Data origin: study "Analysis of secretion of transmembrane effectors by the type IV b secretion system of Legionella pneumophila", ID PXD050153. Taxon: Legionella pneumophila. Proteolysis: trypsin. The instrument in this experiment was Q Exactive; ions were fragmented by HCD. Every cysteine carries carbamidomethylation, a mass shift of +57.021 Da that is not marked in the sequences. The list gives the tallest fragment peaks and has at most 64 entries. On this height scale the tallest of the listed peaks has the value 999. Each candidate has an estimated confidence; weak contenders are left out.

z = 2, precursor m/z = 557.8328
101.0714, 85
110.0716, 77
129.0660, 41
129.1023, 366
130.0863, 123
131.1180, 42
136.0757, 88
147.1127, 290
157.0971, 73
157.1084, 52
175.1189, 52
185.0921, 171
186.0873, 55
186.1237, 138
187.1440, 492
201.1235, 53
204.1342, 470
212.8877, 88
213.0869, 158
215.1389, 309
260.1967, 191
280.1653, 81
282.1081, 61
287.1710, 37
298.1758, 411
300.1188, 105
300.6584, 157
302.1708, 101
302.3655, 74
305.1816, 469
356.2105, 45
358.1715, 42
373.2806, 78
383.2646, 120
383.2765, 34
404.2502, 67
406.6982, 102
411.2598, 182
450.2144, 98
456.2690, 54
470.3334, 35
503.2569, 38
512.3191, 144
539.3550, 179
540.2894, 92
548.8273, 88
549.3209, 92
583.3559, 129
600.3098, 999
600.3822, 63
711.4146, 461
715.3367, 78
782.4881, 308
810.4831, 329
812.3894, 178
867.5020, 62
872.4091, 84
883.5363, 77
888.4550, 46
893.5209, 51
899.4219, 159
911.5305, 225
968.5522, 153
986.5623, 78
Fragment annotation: 147.11: y1; 204.13: y2; 305.18: y3; 404.25: y4; 383.28: b3; 512.32: b4; 583.36: b5; 711.41: b6; 356.21: b6^2; 810.48: b7; 911.53: b8; 456.27: b8^2; 968.55: b9; 129.10: y1-H2O; 130.09: y1-NH3; 186.12: y2-H2O; 287.17: y3-H2O; 893.52: b8-H2O; 782.49: a7; 883.54: a8; 548.83: precursor-H2O^2; 549.32: precursor-NH3^2; 101.07: imm. Q
Interpretation: RIIEAQVTGK (secure)
Modified residues: none
Chemical formula: C48H87N15O15
Bond coverage: 7 of 9
From protein: Flagella basal body P-ring formation protein FlgA (flgA, A0A131L5M0)
Organism: Legionella pneumophila
Measured neutral mass: 1113.651 Da
Residues the ladder does not order: R1-I3